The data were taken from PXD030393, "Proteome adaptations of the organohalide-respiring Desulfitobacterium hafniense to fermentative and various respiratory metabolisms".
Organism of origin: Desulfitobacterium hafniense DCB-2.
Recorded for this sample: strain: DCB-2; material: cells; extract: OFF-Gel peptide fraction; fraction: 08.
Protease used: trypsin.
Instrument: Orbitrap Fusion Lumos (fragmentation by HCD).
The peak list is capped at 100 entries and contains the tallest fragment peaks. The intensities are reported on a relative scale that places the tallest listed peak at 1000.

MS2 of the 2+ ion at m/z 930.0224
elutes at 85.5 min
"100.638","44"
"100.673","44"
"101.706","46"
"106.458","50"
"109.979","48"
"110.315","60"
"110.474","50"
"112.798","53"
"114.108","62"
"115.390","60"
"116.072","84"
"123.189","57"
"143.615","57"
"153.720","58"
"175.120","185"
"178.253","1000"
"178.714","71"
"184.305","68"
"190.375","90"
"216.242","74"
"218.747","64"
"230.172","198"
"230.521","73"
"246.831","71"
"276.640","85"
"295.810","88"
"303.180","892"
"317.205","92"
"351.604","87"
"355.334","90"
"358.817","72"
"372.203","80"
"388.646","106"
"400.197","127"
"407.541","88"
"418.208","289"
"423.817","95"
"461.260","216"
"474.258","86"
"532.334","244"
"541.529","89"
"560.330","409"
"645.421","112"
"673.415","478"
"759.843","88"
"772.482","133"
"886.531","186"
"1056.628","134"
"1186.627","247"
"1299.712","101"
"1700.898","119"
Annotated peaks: 175.120 -> y1 +R; 303.180 -> y3 +GA; 418.208 -> y4 +N(deam); 1186.627 -> y13; 1299.712 -> y14 +I; 317.205 -> b1 +(tmt)-S; 461.260 -> b3 +SG; 560.330 -> b4 +V; 673.415 -> b5 +I; 772.482 -> b6 +V; 886.531 -> b7 +N; 1056.628 -> b9 +VA; 400.197 -> y4-H2O; 532.334 -> a4; 645.421 -> a5; 230.172 -> intact tag
Peptide: (tmt)-SSGVIVNVASAGGLN(deam)GAR 99%
Modifications: a TMT 6/10/11-plex tag on the N-terminus and deamidation on N15; Formula: C75[13C]4H136N23[15N]O27; Theoretical neutral mass: 1858.0111 Da; Error: +10.3 ppm; Matched intensity: 54%; Organism: Desulfitobacterium hafniense; Residues whose order the peaks leave open: S2-G3, V8-A9, S10-L14, G16-A17